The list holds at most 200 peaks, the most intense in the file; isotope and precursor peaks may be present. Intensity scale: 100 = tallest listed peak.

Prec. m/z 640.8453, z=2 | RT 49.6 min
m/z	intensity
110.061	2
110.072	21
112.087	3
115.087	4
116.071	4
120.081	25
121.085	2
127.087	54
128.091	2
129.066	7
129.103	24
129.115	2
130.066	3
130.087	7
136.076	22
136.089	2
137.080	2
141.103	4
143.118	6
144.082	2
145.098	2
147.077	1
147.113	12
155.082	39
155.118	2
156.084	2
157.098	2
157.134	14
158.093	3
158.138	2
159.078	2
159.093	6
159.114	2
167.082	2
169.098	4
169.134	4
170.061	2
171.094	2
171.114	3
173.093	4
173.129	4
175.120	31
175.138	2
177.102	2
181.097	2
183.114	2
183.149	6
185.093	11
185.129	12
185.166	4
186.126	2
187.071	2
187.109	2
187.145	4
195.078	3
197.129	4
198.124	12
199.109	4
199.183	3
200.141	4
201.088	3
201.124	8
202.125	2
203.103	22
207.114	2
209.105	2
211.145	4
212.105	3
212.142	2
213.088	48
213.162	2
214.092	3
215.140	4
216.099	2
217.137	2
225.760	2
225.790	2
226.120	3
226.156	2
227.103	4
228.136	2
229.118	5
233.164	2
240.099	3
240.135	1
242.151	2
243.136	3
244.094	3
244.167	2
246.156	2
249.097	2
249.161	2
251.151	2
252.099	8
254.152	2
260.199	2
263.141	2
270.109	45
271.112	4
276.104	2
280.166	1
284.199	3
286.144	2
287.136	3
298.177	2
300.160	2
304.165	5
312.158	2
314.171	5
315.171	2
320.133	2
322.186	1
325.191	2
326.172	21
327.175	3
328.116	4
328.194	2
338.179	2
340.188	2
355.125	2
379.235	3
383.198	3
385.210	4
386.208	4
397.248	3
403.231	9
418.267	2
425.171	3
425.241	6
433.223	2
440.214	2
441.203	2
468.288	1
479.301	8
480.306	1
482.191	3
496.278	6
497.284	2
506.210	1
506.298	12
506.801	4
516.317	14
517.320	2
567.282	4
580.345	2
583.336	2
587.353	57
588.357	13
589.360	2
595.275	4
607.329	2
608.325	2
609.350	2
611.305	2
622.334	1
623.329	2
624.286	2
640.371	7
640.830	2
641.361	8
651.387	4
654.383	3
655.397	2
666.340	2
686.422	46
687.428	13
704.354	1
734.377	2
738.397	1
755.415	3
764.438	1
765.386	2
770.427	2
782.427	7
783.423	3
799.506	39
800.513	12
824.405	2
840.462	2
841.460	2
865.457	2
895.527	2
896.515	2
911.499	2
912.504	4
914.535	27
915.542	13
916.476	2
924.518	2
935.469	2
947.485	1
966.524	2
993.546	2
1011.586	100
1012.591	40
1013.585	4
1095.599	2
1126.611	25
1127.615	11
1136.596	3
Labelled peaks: 175.12 y1 +R; 304.17 y2 +E; 403.23 y3 +V; 516.32 y4 +I; 587.35 y5 +A; 686.42 y6 +V; 799.51 y7 +L; 914.54 y8 +D; 1011.59 y9 +P; 506.30 y9 2+; 1126.61 y10 +D; 155.08 b2 +GP; 270.11 b3 +D; 482.19 b5 +PD; 595.28 b6 +L; 765.39 b8 +VA; 158.09 y1-NH3; 287.14 y2-NH3; 386.21 y3-NH3; 896.52 y8-H2O; 252.10 b3-H2O; 127.09 a2; 567.28 a6; 143.12 internal VA-CO; 157.13 internal AI-CO; 171.11 internal VA; 185.09 internal PD-CO; 185.13 internal AI; 185.17 internal LV-CO; 201.12 internal DL-CO; 213.09 internal PD; 213.16 internal LV; 229.12 internal DL; 284.20 internal LVA; 326.17 internal PDL; 328.12 internal DPD; 425.17 internal PDPD; 425.24 internal PDLV; 441.20 internal DPDL; 496.28 internal PDLVA; 112.09 immonium R-NH3; 129.12 immonium R; 128.09 a2 isotope; 156.08 b2 isotope; 158.14 internal AI-CO isotope; 202.13 internal DL-CO isotope; 214.09 internal PD isotope; 271.11 b3 isotope; 327.18 internal PDL isotope; 497.28 internal PDLVA isotope; 506.80 y9 2+ isotope; 517.32 y4 isotope; 588.36 y5 isotope; 589.36 y5 2nd isotope; 687.43 y6 isotope; 800.51 y7 isotope; 915.54 y8 isotope; 1012.59 y9 isotope; 1127.62 y10 isotope
Proposed peptides:
1) GPDPDLVAIVER (99%)
Calculated monoisotopic mass: 1279.6772 Da | Bonds covered: 10 of 11 | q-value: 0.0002

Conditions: The digestion used trypsin. Fragmentation = HCD.